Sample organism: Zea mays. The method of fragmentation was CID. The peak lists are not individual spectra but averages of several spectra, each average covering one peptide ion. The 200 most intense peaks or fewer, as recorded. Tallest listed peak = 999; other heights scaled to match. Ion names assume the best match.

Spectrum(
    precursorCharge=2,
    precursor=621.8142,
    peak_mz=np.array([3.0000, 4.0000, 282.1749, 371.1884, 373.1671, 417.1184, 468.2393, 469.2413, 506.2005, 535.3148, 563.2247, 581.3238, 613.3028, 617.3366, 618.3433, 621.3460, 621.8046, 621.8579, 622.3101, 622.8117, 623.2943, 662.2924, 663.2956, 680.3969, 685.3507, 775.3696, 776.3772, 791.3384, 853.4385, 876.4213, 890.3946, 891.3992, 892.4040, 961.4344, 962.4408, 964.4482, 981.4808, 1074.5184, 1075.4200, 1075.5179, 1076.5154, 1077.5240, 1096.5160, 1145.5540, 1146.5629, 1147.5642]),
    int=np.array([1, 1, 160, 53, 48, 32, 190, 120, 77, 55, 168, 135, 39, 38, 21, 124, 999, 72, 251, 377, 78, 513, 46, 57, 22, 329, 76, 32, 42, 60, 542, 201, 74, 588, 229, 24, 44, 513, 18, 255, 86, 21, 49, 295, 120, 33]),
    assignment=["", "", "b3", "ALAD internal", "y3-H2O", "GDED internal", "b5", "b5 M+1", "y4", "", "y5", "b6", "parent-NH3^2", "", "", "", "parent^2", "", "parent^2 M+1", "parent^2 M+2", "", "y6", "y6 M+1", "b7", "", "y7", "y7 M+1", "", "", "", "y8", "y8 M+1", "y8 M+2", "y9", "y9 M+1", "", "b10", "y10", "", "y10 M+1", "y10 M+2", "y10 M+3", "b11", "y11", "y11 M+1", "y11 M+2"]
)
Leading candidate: PALADIVGDEDK
Estimated probability: 0.99
Close rivals: none
Mods: none
Cleavages seen: 10 of 11